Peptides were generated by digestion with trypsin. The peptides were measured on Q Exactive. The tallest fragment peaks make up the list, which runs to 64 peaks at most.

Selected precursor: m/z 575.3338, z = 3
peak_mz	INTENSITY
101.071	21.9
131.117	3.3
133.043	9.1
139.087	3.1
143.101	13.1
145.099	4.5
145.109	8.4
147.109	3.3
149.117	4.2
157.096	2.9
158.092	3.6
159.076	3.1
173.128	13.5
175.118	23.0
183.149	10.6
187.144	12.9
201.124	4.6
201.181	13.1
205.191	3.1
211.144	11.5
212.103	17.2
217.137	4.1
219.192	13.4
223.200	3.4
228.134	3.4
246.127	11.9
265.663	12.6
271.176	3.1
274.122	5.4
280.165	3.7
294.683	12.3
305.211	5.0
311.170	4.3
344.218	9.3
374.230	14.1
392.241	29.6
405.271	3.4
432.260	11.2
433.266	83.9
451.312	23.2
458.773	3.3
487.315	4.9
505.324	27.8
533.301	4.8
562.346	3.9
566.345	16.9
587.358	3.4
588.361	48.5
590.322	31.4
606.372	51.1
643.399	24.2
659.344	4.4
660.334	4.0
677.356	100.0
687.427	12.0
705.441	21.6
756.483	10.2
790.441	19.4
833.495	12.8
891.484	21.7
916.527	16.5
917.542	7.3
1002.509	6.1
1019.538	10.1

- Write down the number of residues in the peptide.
  It contains 14 residues.

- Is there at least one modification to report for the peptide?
  Yes, report an iTRAQ 8-plex tag on the N-terminus.

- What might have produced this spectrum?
  - (itraq8)-SITVQTISGTGSLR (0.99)

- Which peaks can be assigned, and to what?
  101.071 [Q immonium]; 158.092 [y1-NH3]; 159.076 [internal GT]; 173.128 [internal TV-CO]; 175.118 [y1]; 201.124 [internal TV]; 228.134 [internal VQ]; 271.176 [y2-NH3]; 305.211 [tag ion]; 392.241 [b1]; 432.260 [y4]; 487.315 [b2-H2O]; 505.324 [b2]; 533.301 [y5]; 588.361 [b3-H2O]; 590.322 [y6]; 606.372 [b3]; 659.344 [y7-H2O]; 660.334 [y7-NH3]; 677.356 [y7]; 687.427 [b4-H2O]; 705.441 [b4]; 790.441 [y8]; 833.495 [b5]; 891.484 [y9]; 916.527 [b6-H2O]; 1002.509 [y10-NH3]; 1019.538 [y10]

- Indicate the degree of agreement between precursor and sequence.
  Against the calculated m/z of 575.3334, the error is +0.8 ppm.

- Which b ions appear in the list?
  b1, b2, b3, b4 and b5.

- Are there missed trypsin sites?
  The peptide contains none.

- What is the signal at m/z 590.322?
  The ion y6 gives the peak at m/z 590.322; it corresponds to the last 6 residues (GTGSLR), charge 1+.